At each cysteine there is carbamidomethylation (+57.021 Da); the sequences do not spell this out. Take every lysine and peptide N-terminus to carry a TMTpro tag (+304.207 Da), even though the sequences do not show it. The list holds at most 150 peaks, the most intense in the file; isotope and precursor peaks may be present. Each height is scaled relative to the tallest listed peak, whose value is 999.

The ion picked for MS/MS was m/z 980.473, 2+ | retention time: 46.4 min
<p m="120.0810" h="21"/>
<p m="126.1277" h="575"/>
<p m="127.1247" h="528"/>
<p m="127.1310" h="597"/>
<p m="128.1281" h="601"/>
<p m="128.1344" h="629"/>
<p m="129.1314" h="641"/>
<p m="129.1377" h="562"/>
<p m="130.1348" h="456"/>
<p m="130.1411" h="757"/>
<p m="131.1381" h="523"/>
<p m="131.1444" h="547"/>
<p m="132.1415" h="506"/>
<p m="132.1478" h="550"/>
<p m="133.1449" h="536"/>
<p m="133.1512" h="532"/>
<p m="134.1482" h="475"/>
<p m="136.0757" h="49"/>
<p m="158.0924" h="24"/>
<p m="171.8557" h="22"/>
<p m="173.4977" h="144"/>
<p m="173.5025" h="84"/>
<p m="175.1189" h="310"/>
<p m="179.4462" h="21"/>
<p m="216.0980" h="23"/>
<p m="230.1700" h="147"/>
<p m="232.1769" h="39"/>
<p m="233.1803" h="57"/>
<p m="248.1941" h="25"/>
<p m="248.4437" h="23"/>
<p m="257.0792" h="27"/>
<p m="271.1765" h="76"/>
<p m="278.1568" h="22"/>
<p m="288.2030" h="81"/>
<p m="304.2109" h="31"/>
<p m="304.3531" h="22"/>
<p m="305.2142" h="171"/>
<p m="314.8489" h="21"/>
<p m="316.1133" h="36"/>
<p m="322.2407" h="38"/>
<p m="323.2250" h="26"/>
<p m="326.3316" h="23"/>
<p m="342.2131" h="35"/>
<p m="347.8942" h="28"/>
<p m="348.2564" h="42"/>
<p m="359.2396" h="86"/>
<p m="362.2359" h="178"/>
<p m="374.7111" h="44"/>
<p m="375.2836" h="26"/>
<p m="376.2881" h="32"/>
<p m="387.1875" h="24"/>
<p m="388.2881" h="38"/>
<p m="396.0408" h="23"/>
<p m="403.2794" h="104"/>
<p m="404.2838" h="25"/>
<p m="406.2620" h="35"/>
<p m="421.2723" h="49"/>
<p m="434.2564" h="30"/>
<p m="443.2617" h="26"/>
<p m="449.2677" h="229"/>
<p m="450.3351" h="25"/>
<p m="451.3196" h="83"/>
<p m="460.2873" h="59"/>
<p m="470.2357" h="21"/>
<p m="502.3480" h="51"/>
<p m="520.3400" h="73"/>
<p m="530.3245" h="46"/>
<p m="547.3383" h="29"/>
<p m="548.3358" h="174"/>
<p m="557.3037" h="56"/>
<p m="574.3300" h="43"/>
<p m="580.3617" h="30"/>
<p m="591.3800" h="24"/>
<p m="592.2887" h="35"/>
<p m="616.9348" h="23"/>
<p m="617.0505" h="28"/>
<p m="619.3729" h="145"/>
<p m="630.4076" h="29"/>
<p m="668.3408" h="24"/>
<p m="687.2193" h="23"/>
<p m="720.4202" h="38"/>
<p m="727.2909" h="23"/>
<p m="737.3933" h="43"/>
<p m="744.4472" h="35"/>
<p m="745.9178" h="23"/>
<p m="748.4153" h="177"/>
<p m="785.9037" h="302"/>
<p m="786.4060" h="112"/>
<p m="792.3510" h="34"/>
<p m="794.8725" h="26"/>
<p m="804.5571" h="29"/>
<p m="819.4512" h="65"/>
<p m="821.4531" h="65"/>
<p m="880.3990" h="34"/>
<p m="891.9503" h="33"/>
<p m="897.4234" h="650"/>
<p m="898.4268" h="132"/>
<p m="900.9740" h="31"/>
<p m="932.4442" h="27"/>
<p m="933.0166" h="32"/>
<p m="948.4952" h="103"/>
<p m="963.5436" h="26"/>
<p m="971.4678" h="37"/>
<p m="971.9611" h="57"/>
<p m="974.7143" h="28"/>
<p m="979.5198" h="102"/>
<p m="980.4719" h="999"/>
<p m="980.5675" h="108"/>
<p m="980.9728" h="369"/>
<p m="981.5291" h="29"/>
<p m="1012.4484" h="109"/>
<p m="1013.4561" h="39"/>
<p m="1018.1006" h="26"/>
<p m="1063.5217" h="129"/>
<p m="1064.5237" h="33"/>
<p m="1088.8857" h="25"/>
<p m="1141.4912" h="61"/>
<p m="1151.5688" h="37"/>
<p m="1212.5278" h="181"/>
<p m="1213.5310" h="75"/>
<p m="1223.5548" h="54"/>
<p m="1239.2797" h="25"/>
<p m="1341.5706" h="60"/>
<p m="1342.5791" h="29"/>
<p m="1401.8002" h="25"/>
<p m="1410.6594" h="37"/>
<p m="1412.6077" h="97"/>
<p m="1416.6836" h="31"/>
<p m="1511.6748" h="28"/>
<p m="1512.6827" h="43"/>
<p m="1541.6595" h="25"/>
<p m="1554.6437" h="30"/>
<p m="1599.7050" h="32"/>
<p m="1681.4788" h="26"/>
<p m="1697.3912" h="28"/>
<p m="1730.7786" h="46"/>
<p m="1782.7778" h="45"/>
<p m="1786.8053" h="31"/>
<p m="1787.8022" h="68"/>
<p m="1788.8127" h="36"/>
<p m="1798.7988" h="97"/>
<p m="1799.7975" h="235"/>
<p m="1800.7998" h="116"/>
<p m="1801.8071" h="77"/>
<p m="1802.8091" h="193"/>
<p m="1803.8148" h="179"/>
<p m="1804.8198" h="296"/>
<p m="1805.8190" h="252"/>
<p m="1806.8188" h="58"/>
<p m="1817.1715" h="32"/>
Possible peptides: {"GSVAEAEDCYNTALR": "almost certain"}
Mods: only the fixed ones | Elemental formula: C75[13C]7H131N21[15N]2O30S | Theoretical neutral mass: 1958.9328 Da | Share of listed intensity explained: 75% | Cleavages seen: 14 of 14 | Protein's organism: Rattus norvegicus
Peak labels:
- precursor++, 980.4719
- reporter ion, 130.1411
- y7, 897.4234
- reporter ion, 129.1314
- reporter ion, 128.1344
- reporter ion, 128.1281
- reporter ion, 127.1310
- reporter ion, 126.1277
- reporter ion, 129.1377
- reporter ion, 132.1478
- reporter ion, 131.1444
- reporter ion, 133.1449
- reporter ion, 133.1512
- reporter ion, 127.1247
- reporter ion, 131.1381
- reporter ion, 132.1415
- reporter ion, 134.1482
- reporter ion, 130.1348
- precursor++ 13C, 980.9728
- y1, 175.1189
- b2, 449.2677
- y10, 1212.5278
- b1, 362.2359
- b5, 748.4153
- b3, 548.3358
- whole tag, 305.2142
- b4, 619.3729
- y7 13C, 898.4268
- b8, 1063.5217
- y8, 1012.4484
- b7, 948.4952
- y12, 1412.6077
- y3, 359.2396
- y2, 288.2030
- y2-NH3, 271.1765
- y10 13C, 1213.5310
- a3, 520.3400
- b6, 819.4512
- y9, 1141.4912
- y11, 1341.5706
- y4, 460.2873
- precursor-NH3++, 971.9611
- y5-NH3, 557.3037
- b9, 1223.5548
- a2, 421.2723
- imm. Y, 136.0757
- b3-H2O, 530.3245
- y13 13C, 1512.6827
- y6, 737.3933
- y5, 574.3300
- y8 13C, 1013.4561
- a5, 720.4202
- precursor-H2O++, 971.4678
- internal-AED, 316.1133
- y3-NH3, 342.2131
- y7-NH3, 880.3990
- b8 13C, 1064.5237
- y11 13C, 1342.5791
- y13, 1511.6748
- y4-NH3, 443.2617
- a4, 591.3800
- y1-NH3, 158.0924
- internal-SVAE, 387.1875
- internal-NT, 216.0980

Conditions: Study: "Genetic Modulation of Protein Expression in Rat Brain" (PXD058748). Organism of origin: Rattus norvegicus. Sample details: material: whole brain. Enzyme: trypsin. Spectra were acquired by HCD fragmentation; the instrument was Orbitrap Fusion.